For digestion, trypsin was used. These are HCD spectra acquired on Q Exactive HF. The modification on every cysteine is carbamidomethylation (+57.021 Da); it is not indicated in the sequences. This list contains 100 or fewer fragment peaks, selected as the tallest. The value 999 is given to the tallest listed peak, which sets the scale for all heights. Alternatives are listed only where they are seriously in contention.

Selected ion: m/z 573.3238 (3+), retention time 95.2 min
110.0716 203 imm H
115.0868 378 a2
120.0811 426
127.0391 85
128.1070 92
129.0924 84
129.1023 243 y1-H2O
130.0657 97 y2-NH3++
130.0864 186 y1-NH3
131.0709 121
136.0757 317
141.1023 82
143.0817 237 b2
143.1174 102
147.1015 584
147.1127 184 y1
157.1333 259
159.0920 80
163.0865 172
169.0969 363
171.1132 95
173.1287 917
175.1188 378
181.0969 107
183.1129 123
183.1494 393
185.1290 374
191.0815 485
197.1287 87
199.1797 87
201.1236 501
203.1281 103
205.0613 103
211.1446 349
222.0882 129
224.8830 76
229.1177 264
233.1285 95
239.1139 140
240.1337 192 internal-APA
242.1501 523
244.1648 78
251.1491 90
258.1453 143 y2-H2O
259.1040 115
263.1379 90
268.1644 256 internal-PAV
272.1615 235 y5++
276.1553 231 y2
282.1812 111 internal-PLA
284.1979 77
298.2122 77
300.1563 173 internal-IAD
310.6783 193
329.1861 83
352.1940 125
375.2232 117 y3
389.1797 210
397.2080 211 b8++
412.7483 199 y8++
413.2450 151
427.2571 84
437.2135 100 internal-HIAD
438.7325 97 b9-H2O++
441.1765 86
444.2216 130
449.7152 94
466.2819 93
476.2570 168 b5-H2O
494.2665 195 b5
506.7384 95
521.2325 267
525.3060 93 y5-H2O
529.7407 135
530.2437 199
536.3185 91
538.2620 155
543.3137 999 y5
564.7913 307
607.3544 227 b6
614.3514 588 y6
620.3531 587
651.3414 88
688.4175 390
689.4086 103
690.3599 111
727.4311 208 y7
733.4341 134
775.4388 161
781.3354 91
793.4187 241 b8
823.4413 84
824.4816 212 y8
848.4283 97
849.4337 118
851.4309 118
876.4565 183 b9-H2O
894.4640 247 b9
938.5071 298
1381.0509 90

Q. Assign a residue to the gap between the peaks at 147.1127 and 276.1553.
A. The step is 129.0426; glutamate (E) has residue mass 129.0426 and matches it.

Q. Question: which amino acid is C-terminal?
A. Lysine (K).

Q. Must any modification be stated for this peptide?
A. No, none to report.

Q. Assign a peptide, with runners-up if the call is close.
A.
1. AALTHIADTPLAPAVEK, near certain

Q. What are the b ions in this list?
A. b2, b5, b6, b8 and b9.

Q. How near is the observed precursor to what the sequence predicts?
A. Against the calculated m/z of 573.3210, the error is +5.0 ppm.